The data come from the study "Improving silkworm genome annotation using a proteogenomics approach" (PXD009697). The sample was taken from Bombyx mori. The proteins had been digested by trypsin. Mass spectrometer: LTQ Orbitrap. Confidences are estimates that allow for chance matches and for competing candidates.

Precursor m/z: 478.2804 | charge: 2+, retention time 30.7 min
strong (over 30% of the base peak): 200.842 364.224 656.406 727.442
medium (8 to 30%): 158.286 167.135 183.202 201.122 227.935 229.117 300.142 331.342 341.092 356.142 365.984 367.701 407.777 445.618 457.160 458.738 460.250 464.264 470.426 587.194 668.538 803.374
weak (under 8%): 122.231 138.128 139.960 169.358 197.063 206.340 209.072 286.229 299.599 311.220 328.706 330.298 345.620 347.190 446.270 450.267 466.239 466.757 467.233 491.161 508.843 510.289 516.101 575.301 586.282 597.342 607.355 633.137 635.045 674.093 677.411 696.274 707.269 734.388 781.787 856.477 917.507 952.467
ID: VQ[Deamidated]APLSLAR
Match confidence: 0.90
Not ruled out: none in contention
Mods: deamidation on Q2; Monoisotopic mass: 954.5498 Da; Share of listed intensity explained: 39%; Cleavages seen: 4 of 8; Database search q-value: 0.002; Protein match: Elongation factor 1 delta (ef-1d, Q9BPS1); Protein positions: 30-38; Organism: Bombyx mori; Order not shown by the fragments: P4-L5, S6-R9
Peak labels: 201.12 a2; 229.12 b2; 328.71 y6^2+; 364.22 y7^2+; 446.27 y4; 510.29 b5; 656.41 y6; 727.44 y7; 856.48 y8